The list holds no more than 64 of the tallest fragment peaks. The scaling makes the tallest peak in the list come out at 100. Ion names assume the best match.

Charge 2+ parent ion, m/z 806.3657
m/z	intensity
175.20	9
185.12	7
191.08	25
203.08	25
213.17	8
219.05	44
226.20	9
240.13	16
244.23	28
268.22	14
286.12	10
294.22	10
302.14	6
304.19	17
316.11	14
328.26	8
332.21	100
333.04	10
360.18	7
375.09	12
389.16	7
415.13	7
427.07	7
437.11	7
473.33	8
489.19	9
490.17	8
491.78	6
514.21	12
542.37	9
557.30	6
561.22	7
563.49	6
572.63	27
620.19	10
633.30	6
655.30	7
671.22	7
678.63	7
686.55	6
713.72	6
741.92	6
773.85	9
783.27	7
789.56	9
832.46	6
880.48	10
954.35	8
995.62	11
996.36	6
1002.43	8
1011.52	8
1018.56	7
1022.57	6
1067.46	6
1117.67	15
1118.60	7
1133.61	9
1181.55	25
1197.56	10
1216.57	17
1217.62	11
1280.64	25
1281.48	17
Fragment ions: 244.23 = y2; 620.19 = y5; 880.48 = y7; 995.62 = y8; 1181.55 = y10; 1280.64 = y11; 219.05 = b2; 332.21 = b3; 226.20 = y2-18; 191.08 = a2; 304.19 = a3; 489.19 = y4 or y8-18^2+; 1281.48 = y11 isotope
Match: M[Oxidation]AIVDADLM[Oxidation]MNMPK, fairly confident / M[Oxidation]AIVDADLMM[Oxidation]NMPK, doubtful
Elemental formula: C66H114N16O22S4
Theoretical neutral mass: 1610.7176 Da
Matched intensity: 41%
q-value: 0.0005
From protein: Aldehyde-alcohol dehydrogenase (Ccel_3198, B8I0G2)
Position in protein: 635-648
Neutral mass: 1610.717 Da
Residues the ladder does not order: M1-A2, D5-A6, L8-M9, M10-M12, P13-K14

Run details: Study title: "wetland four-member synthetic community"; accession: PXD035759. Sample details: organism: Ruminiclostridium cellulolyticum + Desulfovibrio vulgaris + Methanospirillum hungatei + Methanosaeta concilii; strain: H10 + Hildenborough + JF-1 + GP6; material: cells (quad-culture cell pellet); medium: modified VM medium with 10 g/L cellulose. For digestion, trypsin was used. Spectra from LTQ Orbitrap Elite, fragmentation method HCD. MS2 resolution: low (0.5 m/z tolerance).